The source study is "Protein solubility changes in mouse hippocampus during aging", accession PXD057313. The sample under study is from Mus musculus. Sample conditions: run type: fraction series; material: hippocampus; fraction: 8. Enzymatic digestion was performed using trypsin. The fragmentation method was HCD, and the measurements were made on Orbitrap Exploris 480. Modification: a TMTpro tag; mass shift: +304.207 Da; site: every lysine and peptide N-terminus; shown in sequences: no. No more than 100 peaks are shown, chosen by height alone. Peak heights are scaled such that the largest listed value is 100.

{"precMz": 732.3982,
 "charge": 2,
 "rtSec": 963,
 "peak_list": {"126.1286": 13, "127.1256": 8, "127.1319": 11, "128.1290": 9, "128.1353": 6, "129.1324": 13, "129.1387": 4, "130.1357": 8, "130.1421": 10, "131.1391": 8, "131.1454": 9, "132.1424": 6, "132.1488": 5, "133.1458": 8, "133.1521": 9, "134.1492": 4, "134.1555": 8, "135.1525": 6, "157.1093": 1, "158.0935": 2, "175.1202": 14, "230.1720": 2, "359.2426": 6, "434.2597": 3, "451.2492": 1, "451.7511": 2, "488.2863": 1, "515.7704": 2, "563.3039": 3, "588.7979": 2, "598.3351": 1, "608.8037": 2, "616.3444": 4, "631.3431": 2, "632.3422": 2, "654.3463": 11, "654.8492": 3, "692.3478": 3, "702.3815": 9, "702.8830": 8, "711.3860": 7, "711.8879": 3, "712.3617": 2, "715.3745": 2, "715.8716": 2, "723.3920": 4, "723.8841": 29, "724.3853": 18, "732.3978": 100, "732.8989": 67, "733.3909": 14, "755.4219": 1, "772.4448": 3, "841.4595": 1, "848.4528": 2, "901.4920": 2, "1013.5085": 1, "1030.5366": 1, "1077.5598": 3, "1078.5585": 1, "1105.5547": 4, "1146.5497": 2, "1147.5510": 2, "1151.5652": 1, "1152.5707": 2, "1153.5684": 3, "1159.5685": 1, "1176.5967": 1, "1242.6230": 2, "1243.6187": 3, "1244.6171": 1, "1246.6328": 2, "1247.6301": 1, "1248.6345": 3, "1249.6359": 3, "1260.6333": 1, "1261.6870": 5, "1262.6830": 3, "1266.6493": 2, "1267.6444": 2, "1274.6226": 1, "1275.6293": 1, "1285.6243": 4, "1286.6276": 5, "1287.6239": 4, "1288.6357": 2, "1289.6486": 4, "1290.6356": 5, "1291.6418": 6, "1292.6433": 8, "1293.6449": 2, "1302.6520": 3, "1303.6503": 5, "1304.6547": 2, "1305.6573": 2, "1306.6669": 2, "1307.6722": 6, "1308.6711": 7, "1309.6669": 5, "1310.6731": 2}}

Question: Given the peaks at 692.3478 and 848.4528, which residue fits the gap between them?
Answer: Taking the difference yields 156.1050, in agreement with arginine (R), residue mass 156.1011.

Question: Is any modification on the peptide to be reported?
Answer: The answer is no.

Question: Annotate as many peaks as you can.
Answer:
y1 +R 175.1202
y3 +AL 359.2426
y4 +E 488.2863
y5 +Q 616.3444
y6 +R 772.4448
y7 +E 901.4920
y7^2 451.2492
y8 +E 1030.5366
y8^2 515.7704
b1 +E 434.2597
b2 +E 563.3039
b3 +E 692.3478
b4 +R 848.4528
b6 +QE 1105.5547
b7 +A 1176.5967
b7^2 588.7979
y1-H2O 157.1093
y1-NH3 158.0935
y5-H2O 598.3351
y6-NH3 755.4219
y8-NH3 1013.5085
b7-NH3 1159.5685
a6 1077.5598
precursor-H2O^2 723.3920
precursor-NH3^2 723.8841
precursor^2 732.3978
reporter 126.1286
reporter 127.1256
reporter 127.1319
reporter 128.1290
reporter 128.1353
reporter 129.1324
reporter 129.1387
reporter 130.1357
reporter 130.1421
reporter 131.1391
reporter 131.1454
reporter 132.1424
reporter 132.1488
reporter 133.1458
reporter 133.1521
reporter 134.1492
reporter 134.1555
reporter 135.1525
precursor-NH3^2+i 724.3853
precursor^2+i 732.8989
a6+i 1078.5585

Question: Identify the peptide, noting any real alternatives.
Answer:
1) EEERQEALR [confident]

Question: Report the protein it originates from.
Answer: Complexin-1 (Cplx1, P63040), residues 34 to 42 (other genes whose proteins hold it: 1).

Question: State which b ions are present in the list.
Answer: b1, b2, b3, b4, b6 and b7.

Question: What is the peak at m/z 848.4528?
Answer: That peak, m/z 848.4528, is b4: the first 4 residues (EEER), charge 1+.

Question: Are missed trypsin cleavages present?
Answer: 1, on the C-terminal side of R4.